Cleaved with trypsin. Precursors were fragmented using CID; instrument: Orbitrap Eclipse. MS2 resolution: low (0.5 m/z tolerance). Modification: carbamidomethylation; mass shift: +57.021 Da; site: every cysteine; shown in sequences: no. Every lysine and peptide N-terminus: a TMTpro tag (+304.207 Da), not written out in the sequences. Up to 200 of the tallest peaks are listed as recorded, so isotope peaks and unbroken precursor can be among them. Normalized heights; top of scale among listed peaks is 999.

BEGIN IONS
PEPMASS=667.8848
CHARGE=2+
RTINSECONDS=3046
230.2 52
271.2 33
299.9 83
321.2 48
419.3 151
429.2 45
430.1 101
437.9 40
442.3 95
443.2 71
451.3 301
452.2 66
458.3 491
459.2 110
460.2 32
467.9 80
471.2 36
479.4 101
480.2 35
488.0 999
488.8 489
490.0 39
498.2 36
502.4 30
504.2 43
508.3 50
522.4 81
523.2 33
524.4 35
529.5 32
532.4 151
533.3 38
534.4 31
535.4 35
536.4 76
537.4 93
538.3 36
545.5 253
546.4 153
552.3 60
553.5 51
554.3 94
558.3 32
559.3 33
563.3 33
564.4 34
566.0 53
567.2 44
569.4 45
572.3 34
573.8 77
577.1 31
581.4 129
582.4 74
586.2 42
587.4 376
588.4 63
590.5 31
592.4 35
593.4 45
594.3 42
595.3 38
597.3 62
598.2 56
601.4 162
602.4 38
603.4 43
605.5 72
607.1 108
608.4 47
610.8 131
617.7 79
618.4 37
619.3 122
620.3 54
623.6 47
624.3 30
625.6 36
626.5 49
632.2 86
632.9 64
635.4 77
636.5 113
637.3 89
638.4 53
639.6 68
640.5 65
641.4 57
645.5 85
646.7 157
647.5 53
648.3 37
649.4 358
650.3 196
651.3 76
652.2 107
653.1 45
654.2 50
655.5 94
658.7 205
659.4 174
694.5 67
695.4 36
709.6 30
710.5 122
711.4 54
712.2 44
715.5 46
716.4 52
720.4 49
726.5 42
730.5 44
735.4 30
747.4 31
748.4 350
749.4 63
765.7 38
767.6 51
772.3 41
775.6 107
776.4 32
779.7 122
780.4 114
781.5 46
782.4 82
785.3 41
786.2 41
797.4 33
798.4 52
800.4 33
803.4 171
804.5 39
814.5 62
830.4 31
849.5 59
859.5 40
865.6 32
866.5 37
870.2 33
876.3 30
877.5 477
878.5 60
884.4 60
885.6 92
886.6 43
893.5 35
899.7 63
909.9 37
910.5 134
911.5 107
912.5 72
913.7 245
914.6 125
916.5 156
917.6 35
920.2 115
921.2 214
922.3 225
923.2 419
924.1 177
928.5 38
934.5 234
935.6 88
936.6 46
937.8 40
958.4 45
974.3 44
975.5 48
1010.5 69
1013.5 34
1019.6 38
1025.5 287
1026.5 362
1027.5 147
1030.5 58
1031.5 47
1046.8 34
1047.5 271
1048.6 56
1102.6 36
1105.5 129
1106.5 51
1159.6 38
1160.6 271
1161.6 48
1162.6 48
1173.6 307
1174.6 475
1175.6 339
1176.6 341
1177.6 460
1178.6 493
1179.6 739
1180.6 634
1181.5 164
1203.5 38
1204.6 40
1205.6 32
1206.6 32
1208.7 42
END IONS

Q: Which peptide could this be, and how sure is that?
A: NLSEEGLLR
Assignment confidence: firm
Runners-up: none found

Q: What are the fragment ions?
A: 458.3: y4, 877.5: b5, 587.4: y5, 748.4: b4, 1047.5: b7, 1160.6: b8, 934.5: b6, 658.7: p-H2O^2+, 803.4: y7, 601.4: b3-H2O, 916.5: y8 or b6-H2O, 419.3: b1, 532.4: b2, 619.3: b3, 459.2: y4 13C, 935.6: b6 13C, 588.4: y5 13C, 749.4: b4 13C, 878.5: b5 13C, 1030.5: b7-NH3, 1048.6: b7 13C, 620.3: b3 13C, 716.4: y6, 1161.6: b8 13C, 1031.5: b7-NH3 13C, 804.5: y7 13C, 533.3: b2 13C, 271.2: y2-NH3

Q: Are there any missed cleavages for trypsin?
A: No, none.

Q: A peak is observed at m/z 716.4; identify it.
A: The peak at m/z 716.4 is the ion y6, which here means the last 6 residues (EEGLLR), charge 1+.